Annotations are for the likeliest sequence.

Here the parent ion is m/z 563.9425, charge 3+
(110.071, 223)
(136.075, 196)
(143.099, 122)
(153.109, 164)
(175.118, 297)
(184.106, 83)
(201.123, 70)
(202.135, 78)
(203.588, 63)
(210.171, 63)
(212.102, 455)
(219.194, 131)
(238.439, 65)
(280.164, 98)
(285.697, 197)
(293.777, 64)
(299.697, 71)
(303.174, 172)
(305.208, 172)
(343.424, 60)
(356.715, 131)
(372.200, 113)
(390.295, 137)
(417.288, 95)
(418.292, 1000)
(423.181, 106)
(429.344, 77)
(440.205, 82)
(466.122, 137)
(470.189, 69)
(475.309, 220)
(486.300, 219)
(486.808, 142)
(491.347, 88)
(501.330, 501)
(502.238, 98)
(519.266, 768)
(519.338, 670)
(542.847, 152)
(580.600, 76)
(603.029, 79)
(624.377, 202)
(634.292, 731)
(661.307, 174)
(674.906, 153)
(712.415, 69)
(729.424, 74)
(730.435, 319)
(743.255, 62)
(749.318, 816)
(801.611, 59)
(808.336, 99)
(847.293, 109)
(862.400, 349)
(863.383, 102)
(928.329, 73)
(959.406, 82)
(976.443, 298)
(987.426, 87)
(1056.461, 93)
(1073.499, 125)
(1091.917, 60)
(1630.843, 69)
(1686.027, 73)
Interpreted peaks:
175.118 y(1) +R
303.174 y(2) +Q
847.293 y(6)
418.292 b(1) +[+304.2054]-L
519.338 b(2) +T
730.435 b(4) +PN
372.200 y(3)-H3PO4
519.266 y(4)-H3PO4
634.292 y(5)-H3PO4
749.318 y(6)-H3PO4
862.400 y(7)-H3PO4
976.443 y(8)-H3PO4
1073.499 y(9)-H3PO4
501.330 b(2)-H2O
712.415 b(4)-H2O
390.295 a(1)
491.347 a(2)
184.106 int PN-CO
212.102 int PN
440.205 int PNLD
305.208 whole tag
Proposed sequence: [+304.2054]-LTPNLDDFS[+79.9663]QR
Certainty: 99%
Runners-up: n/a
Mods: an iTRAQ 8-plex tag on the N-terminus and phosphorylation on S9
Mass error: -1.2 ppm
Neutral mass: 1688.806 Da

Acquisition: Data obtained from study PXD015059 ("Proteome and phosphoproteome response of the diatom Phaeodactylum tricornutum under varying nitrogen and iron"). The origin of the sample is Phaeodactylum tricornutum. The sample: material: cells; fraction: fraction 2. MS instrument: LTQ Orbitrap Velos.